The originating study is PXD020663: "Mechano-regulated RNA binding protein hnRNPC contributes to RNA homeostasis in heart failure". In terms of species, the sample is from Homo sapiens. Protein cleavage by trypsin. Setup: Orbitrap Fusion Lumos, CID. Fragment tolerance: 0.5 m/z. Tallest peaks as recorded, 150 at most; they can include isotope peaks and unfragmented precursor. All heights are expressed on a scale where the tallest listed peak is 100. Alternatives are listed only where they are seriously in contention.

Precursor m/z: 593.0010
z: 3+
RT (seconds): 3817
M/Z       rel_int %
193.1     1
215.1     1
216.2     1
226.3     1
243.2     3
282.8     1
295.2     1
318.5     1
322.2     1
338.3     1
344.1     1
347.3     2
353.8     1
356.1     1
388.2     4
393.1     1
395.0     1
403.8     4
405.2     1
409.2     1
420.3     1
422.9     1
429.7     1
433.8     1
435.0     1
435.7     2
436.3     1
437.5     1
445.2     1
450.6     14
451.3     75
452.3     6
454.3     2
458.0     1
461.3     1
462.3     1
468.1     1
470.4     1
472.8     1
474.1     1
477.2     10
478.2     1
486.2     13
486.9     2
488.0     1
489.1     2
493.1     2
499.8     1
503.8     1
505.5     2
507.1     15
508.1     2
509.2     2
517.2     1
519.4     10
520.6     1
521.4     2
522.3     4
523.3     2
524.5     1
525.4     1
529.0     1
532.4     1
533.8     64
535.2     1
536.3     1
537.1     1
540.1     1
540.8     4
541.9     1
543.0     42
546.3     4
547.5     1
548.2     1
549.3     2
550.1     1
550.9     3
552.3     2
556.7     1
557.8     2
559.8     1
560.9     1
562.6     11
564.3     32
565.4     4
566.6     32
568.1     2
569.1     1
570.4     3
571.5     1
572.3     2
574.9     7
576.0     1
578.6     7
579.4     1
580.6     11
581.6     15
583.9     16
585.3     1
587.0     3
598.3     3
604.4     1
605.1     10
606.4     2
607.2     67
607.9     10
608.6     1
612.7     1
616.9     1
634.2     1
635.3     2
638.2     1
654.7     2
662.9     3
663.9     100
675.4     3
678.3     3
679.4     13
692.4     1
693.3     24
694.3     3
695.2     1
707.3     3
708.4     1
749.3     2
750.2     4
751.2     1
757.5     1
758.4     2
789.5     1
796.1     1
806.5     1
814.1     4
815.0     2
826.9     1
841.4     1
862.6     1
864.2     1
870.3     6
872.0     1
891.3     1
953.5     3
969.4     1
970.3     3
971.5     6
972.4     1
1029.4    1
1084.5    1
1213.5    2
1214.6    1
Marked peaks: 451.3 y1, 564.3 y2, 693.3 y3, 403.8 y4^2, 454.3 y5^2, 679.4 y9^2, 707.3 b4, 870.3 b5, 435.7 b5^2, 971.5 b6, 486.2 b6^2, 543.0 b7^2, 607.2 b8^2, 663.9 b9^2, 546.3 y2-18, 675.4 y3-18, 953.5 b6-18, 477.2 b6-18^2, 533.8 b7-18^2, 598.3 b8-18^2, 452.3 y1 13C, 547.5 y2-18 13C, 565.4 y2 13C, 694.3 y3 13C, 708.4 b4 13C, 972.4 b6 13C
Call: (tmtpro)-DTGEYTLELK(tmtpro)
Match confidence: 99%
Modifications: a TMTpro tag on the N-terminus and a TMTpro tag on K10
Molecular formula: C67[13C]14H131N13[15N]4O26
Precursor error: +0.5 ppm
Share of listed intensity explained: 61%
Bond coverage: 7 of 9
Neutral mass: 1775.981 Da
Order not shown by the fragments: T2-E4